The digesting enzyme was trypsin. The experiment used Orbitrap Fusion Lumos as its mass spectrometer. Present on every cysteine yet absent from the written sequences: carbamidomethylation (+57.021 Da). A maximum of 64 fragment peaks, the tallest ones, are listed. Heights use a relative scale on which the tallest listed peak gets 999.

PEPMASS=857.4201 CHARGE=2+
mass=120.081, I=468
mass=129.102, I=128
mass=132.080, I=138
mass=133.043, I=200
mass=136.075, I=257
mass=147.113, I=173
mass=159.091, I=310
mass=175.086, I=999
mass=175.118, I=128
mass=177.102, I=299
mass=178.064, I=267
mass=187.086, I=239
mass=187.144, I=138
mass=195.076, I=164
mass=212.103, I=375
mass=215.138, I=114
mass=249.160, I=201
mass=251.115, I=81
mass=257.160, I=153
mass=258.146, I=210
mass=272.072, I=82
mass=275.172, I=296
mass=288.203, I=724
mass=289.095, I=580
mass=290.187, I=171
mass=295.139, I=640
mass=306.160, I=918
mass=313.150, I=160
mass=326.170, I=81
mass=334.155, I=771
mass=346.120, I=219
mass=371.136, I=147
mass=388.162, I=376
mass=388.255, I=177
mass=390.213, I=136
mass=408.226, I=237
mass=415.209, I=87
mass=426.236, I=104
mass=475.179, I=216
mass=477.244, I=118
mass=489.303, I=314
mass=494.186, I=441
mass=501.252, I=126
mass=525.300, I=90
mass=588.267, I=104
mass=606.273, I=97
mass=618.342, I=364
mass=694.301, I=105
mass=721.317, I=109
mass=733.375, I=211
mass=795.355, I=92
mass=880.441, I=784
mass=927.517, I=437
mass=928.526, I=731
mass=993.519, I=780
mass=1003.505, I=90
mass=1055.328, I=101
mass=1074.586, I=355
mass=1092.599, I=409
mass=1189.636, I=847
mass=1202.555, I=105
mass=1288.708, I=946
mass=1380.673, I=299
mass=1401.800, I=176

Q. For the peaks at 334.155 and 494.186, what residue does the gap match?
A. Subtraction gives 160.031, which matches the residue mass of cysteine (C) with carbamidomethylation (160.031).

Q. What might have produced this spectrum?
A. FWCQVIFDETLQK [high]

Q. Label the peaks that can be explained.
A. 120.081 = imm. F | 129.102 = y1-18 | 133.043 = imm. C(cam) | 147.113 = y1 | 159.091 = imm. W | 257.160 = y2-18 | 258.146 = y2-17 | 275.172 = y2 | 306.160 = a2 | 334.155 = b2 | 388.255 = y3 | 475.179 = int(WCQ) | 489.303 = y4 | 494.186 = b3 | 501.252 = int(CQVI) | 618.342 = y5 | 721.317 = b5 | 733.375 = y6 | 880.441 = y7 | 993.519 = y8 | 1074.586 = y9-18 | 1092.599 = y9 | 1380.673 = y11